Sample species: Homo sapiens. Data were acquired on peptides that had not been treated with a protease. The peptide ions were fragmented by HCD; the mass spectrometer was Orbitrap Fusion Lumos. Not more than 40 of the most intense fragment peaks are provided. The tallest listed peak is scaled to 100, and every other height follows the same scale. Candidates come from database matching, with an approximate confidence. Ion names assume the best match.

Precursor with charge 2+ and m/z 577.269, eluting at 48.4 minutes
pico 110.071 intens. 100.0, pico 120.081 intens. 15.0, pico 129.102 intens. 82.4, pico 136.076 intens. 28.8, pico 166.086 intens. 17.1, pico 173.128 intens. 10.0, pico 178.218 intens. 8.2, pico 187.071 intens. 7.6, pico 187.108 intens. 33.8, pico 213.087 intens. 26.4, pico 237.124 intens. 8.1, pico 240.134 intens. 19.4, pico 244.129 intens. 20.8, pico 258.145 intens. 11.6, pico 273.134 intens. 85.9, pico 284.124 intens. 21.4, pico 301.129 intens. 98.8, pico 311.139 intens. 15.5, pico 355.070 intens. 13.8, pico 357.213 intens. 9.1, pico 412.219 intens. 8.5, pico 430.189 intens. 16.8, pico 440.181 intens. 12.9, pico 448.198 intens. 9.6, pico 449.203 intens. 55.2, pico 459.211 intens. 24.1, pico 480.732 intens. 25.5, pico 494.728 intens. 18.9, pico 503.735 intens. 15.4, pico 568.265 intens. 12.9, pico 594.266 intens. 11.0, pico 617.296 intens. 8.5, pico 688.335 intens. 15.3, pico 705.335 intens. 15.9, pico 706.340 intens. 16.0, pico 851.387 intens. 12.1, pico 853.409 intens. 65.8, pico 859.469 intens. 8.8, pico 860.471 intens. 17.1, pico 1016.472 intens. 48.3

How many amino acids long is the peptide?
9 residues in total.

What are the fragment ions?
mz,ion
110.071,immonium H
301.129,b(2)
273.134,a(2)
853.409,y(7)
449.203,y(4)
1016.472,y(8)
136.076,immonium Y
213.087,internal PD
459.211,b(7)²⁺
284.124,internal PDA
240.134,internal EK-H2O
494.728,b(8)²⁺
166.086,y(1)
430.189,b(3)-H2O
706.340,y(6)
705.335,b(5)
311.139,internal YF
688.335,y(6)-H2O
120.081,immonium F
440.181,internal YFE
568.265,parent-H2O²⁺
258.145,internal EK
448.198,b(3)
412.219,internal KPDA
237.124,y(2)
187.071,internal DA

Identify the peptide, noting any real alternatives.
HYFEKPDAF 0.99